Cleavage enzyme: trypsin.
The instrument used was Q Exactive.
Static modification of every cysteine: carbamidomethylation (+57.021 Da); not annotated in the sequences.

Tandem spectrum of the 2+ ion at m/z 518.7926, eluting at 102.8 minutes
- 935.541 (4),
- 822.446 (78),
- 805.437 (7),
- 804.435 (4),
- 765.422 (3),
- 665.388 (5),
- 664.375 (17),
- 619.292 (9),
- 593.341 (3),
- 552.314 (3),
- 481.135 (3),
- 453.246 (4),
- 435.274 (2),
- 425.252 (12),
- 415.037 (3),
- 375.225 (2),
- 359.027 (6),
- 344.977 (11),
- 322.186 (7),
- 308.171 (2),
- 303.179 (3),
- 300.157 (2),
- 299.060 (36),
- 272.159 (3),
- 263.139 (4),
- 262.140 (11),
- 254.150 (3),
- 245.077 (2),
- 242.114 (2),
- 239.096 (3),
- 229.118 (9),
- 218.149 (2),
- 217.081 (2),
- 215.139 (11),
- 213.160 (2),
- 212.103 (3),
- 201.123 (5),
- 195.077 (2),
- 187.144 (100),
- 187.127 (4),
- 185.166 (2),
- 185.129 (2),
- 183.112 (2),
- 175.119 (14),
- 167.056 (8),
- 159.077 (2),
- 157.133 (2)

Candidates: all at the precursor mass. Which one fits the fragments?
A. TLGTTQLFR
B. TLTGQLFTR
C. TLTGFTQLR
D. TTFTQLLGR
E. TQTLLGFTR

The peptide is TLGTTQLFR (A). Matching the b and y ions to the spectrum gives 9 for A, 5 for B, 5 for C, 3 for D and 3 for E.

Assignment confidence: very high, 99%
Assignments: 159.077: internal-GT; 175.119: y_1; 187.144: a_2; 215.139: b_2; 254.150: b_3-H2O; 272.159: b_3; 322.186: y_2; 435.274: y_3; 664.375: y_5; 765.422: y_6; 804.435: y_7-H2O; 822.446: y_7; 935.541: y_8